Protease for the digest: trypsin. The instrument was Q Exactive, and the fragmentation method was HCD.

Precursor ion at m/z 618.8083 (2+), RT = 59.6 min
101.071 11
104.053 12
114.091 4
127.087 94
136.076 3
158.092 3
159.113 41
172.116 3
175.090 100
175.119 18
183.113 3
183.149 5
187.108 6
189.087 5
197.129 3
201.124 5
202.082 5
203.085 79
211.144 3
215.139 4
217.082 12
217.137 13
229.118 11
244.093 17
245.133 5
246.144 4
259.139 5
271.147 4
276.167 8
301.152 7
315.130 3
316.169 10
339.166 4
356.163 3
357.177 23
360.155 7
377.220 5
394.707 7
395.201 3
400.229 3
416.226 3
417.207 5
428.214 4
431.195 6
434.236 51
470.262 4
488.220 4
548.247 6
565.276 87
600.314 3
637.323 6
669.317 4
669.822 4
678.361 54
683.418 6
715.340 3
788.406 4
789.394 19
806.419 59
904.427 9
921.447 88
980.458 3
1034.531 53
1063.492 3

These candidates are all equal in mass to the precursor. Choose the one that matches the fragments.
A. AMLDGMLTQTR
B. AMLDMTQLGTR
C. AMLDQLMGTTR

Answer: C (AMLDQLMGTTR).

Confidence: 0.99
Peak identities:
imm(Q) 101.071
imm(M) 104.053
y1-NH3+ 158.092
a2+ 175.090
y1+ 175.119
int(LD-CO) 201.124
b2+ 203.085
int(ML-CO) 217.137
int(LD) 229.118
int(DQ) 244.093
int(ML) 245.133
y2-NH3+ 259.139
y2+ 276.167
b3+ 316.169
int(LDQ) 357.177
y7-H2O++ 394.707
y7-NH3++ 395.201
y4-H2O+ 416.226
y4-NH3+ 417.207
b4+ 431.195
y4+ 434.236
int(LDQL) 470.262
int(MLDQ) 488.220
y5-NH3+ 548.247
y5+ 565.276
y6+ 678.361
y7-H2O+ 788.406
y7-NH3+ 789.394
y7+ 806.419
y8-NH3+ 904.427
y8+ 921.447
y9+ 1034.531